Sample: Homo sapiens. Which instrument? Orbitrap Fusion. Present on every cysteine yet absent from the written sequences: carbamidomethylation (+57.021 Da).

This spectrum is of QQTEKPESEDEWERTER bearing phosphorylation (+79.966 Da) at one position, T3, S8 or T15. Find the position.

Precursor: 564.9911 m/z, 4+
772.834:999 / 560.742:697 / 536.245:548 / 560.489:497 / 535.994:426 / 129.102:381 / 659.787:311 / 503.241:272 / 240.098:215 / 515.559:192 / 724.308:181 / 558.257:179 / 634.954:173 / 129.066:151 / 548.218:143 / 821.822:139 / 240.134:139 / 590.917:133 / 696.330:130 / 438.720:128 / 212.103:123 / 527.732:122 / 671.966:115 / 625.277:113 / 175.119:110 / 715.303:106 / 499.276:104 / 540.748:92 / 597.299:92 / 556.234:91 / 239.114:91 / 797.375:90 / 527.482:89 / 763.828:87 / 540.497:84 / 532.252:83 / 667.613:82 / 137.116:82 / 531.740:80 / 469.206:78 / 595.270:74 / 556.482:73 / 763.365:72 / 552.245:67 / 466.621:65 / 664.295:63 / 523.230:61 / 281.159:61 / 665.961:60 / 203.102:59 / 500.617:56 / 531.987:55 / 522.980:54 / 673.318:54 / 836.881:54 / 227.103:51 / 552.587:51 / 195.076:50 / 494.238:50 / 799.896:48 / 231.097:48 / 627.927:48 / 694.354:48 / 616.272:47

Modification at S8 explains y12+++ at 548.218, y13+++ at 590.917 and y12++ at 821.822; modification at T3 does not. For y6++ at 438.720, y7++ at 503.241 and y9++ at 625.277, S8 gives a match and placement on T15 gives none. The location is S8: QQTEKPES(+79.97)EDEWERTER.

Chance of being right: 0.99
Fragment assignments:
y1 175.119
int TE-CO 203.102
int PE 227.103
int TE 231.097
b2-H2O 239.114
b2-NH3 240.098
y4++ 281.159
y6++ 438.720
b4-H2O 469.206
y7-H2O++ 494.238
y7++ 503.241
p-H3PO4++++ 540.497
p-H3PO4++++ M+1 540.748
y12+++ 548.218
y8-NH3++ 552.245
p-H2O++++ 560.489
p-H2O++++ M+1 560.742
y13+++ 590.917
b5-H2O 597.299
y9-H2O++ 616.272
y9++ 625.277
y10-H3PO4++ 659.787
y15+++ 667.613
b6-H2O 694.354
y11-H3PO4++ 724.308
y12-H3PO4++ 772.834
y12++ 821.822
y13-H3PO4++ 836.881